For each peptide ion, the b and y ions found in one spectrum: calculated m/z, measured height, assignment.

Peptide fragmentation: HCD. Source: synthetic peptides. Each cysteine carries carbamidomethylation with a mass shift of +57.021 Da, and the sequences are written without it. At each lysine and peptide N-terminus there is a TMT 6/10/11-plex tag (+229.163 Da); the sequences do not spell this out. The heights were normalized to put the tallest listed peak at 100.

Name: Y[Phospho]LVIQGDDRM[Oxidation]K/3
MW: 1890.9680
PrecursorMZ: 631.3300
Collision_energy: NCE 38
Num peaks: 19
340.210 26 y3²⁺
376.276 38 y1
397.723 70 y4²⁺
455.237 2 y5²⁺
473.200 33 b1
483.747 3 y6²⁺
523.311 7 y2
547.777 4 y7²⁺
586.284 45 b2
604.319 56 y8²⁺
653.853 2 y9²⁺
679.412 2 y3
685.352 100 b3
710.395 2 y10²⁺
798.436 45 b4
926.495 15 b5
983.516 3 b6
1098.543 30 b7
1213.570 10 b8

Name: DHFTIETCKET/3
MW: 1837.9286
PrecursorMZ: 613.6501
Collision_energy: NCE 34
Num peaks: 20
120.066 4 y1
241.632 12 b2²⁺
315.166 28 b3²⁺
345.197 45 b1
365.690 100 b4²⁺
422.232 10 b5²⁺
482.256 89 b2
486.753 20 b6²⁺
537.277 4 b7²⁺
606.366 27 y3
629.324 27 b3
730.372 32 b4
766.397 31 y4
843.456 9 b5
867.444 42 y5
972.499 4 b6
996.487 26 y6
1073.547 3 b7
1109.571 6 y7
1210.619 6 y8

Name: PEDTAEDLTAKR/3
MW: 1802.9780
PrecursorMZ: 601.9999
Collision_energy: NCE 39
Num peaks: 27
175.119 23 y1
266.692 1 y2²⁺
302.211 3 y3²⁺
352.734 4 y4²⁺
409.276 100 y5²⁺
456.266 9 b2
466.790 17 y6²⁺
531.311 2 y7²⁺
532.377 1 y2
566.830 3 y8²⁺
571.292 28 b3
603.414 2 y3
617.354 30 y9²⁺
672.340 10 b4
674.867 7 y10²⁺
704.462 4 y4
739.388 3 y11²⁺
743.377 12 b5
815.440 15 b11²⁺
872.420 7 b6
932.573 3 y6
987.447 30 b7
1061.615 2 y7
1100.531 2 b8
1132.652 2 y8
1233.700 2 y9
1348.727 1 y10

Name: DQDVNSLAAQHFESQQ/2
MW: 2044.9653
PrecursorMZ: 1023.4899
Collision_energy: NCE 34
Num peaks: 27
147.076 11 y1
275.135 4 y2
345.197 93 b1
362.167 5 y3
473.256 15 b2
491.210 2 y4
588.283 100 b3
638.278 5 y5
687.351 44 b4
704.855 69 b11²⁺
775.337 32 y6
778.389 37 b12²⁺
801.394 43 b5
842.910 44 b13²⁺
886.426 17 b14²⁺
888.426 70 b6
903.396 2 y7
950.455 10 b15²⁺
974.433 7 y8
1001.510 56 b7
1045.470 6 y9
1072.547 76 b8
1143.584 73 b9
1158.554 2 y10
1271.643 83 b10
1408.702 3 b11
1684.813 3 b13

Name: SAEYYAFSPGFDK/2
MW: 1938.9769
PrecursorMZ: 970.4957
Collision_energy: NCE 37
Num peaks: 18
317.202 26 b1
376.276 100 y1
388.239 23 b2
491.303 17 y2
517.282 75 b3
638.371 8 y3
680.345 53 b4
695.393 8 y4
792.445 71 y5
843.409 41 b5
879.477 28 y6
914.446 41 b6
1026.546 13 y7
1061.514 20 b7
1097.583 11 y8
1148.546 13 b8
1260.646 6 y9
1423.710 2 y10

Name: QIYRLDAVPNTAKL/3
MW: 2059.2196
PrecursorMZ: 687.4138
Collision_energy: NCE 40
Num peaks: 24
132.102 3 y1
331.226 2 y4²⁺
395.742 10 b4²⁺
436.774 3 y6²⁺
489.360 20 y2
509.798 100 b6²⁺
545.316 20 b7²⁺
560.397 15 y3
594.851 9 b8²⁺
634.376 11 b3
661.445 14 y4
700.398 6 b10²⁺
750.922 3 b11²⁺
775.488 11 y5
786.441 5 b12²⁺
790.477 4 b4
872.540 31 y6
903.561 2 b5
1018.588 15 b6
1042.646 4 y8
1089.625 10 b7
1188.694 6 b8
1270.757 2 y10
1589.921 2 y12

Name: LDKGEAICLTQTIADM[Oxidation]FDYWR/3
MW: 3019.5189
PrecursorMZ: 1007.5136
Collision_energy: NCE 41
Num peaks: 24
175.119 40 y1
343.254 12 b1
361.198 13 y2
408.273 6 b3²⁺
436.784 9 b4²⁺
458.281 37 b2
501.305 78 b5²⁺
524.262 92 y3
536.824 100 b6²⁺
593.366 55 b7²⁺
639.289 9 y4
673.381 79 b8²⁺
729.923 30 b9²⁺
780.447 18 b10²⁺
786.357 10 y5
815.539 5 b3
844.476 19 b11²⁺
872.561 4 b4
895.000 5 b12²⁺
933.392 4 y6
1001.603 20 b5
1072.640 19 b6
1185.724 8 b7
1345.755 4 b8

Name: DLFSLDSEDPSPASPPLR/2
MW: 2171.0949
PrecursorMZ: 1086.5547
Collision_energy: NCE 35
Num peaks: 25
175.119 5 y1
345.197 23 b1
385.256 1 y3
458.281 16 b2
482.309 12 y4
569.341 2 y5
605.350 14 b3
692.382 11 b4
737.430 5 y7
805.466 5 b5
824.462 1 y8
920.493 19 b6
921.515 100 y9
1007.525 3 b7
1036.542 3 y10
1136.567 4 b8
1165.585 1 y11
1251.594 30 b9
1252.617 27 y12
1367.644 3 y13
1435.679 2 b11
1480.728 2 y14
1567.760 4 y15
1714.828 2 y16
1827.912 2 y17

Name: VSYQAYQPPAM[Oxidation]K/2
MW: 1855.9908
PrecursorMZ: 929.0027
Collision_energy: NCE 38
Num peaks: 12
329.239 100 b1
376.276 58 y1
416.271 75 b2
523.311 6 y2
579.334 44 b3
594.348 4 y3
691.401 8 y4
707.393 79 b4
778.430 73 b5
788.454 38 y5
941.493 40 b6
1069.552 48 b7

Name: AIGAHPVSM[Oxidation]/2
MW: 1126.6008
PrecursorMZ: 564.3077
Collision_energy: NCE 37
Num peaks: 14
166.053 10 y1
253.085 23 y2
301.207 7 b1
340.208 55 b5²⁺
352.154 2 y3
388.734 9 b6²⁺
414.291 8 b2
438.269 11 b7²⁺
449.206 14 y4
471.313 20 b3
481.785 4 b8²⁺
542.350 100 b4
679.409 71 b5
776.462 1 b6

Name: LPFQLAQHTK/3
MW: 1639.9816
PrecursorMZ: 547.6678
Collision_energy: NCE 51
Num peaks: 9
307.695 1 y3²⁺
343.254 100 b1
376.276 22 y1
440.307 12 b2
477.323 30 y2
587.375 30 b3
614.382 5 y3
715.434 18 b4
828.518 2 b5

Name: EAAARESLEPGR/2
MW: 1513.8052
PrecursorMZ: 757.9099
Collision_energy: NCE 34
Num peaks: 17
175.119 20 y1
329.193 100 y3
359.213 7 b1
430.250 3 b2
458.236 2 y4
501.287 4 b3
571.320 3 y5
572.324 4 b4
578.807 24 y11²⁺
593.817 10 b9²⁺
658.352 8 y6
670.854 4 b11²⁺
787.394 4 y7
857.468 4 b6
944.500 2 b7
1186.627 39 b9
1340.701 5 b11

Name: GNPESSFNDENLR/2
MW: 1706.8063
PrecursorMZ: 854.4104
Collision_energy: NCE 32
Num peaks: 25
175.119 42 y1
287.192 30 b1
288.203 8 y2
401.235 100 b2
402.246 35 y3
498.287 6 b3
531.289 96 y4
627.330 41 b4
646.315 7 y5
654.297 4 y11²⁺
714.362 21 b5
760.358 7 y6
801.394 20 b6
907.427 9 y7
948.462 12 b7
994.459 12 y8
1062.505 10 b8
1081.491 31 y9
1177.532 50 b9
1210.533 6 y10
1306.575 13 b10
1307.586 63 y11
1420.618 13 b11
1421.629 14 y12
1533.702 13 b12

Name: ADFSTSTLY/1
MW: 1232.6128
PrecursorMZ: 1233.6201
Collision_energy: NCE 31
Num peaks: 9
295.165 1 y2
301.207 19 b1
416.234 100 b2
563.303 46 b3
650.335 55 b4
751.382 44 b5
838.414 57 b6
939.462 72 b7
1052.546 46 b8